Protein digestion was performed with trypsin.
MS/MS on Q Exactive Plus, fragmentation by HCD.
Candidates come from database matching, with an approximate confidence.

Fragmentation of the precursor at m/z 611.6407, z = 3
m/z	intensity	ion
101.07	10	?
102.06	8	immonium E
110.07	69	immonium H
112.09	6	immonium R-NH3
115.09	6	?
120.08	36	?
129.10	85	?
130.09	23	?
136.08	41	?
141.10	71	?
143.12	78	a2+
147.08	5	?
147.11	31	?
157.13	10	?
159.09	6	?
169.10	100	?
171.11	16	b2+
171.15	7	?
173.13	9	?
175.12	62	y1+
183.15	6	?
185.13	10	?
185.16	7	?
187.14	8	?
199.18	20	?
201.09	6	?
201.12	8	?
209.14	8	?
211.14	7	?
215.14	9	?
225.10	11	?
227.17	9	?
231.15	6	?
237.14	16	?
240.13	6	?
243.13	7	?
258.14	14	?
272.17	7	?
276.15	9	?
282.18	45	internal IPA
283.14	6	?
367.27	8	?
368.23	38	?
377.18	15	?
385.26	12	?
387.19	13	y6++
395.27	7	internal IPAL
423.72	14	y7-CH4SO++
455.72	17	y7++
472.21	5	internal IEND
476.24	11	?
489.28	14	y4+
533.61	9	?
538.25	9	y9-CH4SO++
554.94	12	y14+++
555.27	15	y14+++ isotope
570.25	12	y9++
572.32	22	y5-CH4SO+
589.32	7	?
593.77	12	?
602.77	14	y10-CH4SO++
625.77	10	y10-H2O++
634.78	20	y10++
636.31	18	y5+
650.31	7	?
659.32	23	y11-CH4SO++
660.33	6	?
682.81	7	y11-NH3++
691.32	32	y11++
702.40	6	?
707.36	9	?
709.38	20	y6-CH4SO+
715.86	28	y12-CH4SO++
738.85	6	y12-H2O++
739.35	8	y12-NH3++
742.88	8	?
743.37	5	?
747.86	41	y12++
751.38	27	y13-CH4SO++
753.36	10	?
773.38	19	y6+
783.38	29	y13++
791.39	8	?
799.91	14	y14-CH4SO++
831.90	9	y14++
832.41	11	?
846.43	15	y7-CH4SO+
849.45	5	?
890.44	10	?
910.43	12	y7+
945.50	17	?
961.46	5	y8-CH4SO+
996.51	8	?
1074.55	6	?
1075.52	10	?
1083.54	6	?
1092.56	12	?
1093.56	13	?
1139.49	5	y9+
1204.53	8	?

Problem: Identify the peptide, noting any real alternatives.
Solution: GIPALIENDHHM[+15.9949]NSIR [secure]